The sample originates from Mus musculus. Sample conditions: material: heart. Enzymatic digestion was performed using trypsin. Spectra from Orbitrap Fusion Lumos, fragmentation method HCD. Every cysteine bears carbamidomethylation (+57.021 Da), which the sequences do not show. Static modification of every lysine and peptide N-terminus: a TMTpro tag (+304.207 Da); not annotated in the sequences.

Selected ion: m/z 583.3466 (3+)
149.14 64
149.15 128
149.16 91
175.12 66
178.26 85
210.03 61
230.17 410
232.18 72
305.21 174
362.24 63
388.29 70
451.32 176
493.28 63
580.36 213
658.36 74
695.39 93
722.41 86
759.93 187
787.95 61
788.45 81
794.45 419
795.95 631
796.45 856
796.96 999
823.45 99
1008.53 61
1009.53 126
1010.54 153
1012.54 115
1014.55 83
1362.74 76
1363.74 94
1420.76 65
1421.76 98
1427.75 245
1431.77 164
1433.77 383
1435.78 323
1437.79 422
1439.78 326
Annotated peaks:
580.36 y2
451.32 y1
305.21 tag ion
823.45 y4
695.39 y3
362.24 b1
493.28 b2
Peptide call: GMKQDEK
Reliability: probable, 90%
Chemical formula: C57[13C]21H133N13[15N]6O22S
Mass error: +3.4 ppm
Bond coverage: 6 of 6
Protein: Myosin-binding protein C, cardiac-type (Mybpc3, O70468)
Residues: 350-356
Taxon: Mus musculus
Neutral mass: 1747.018 Da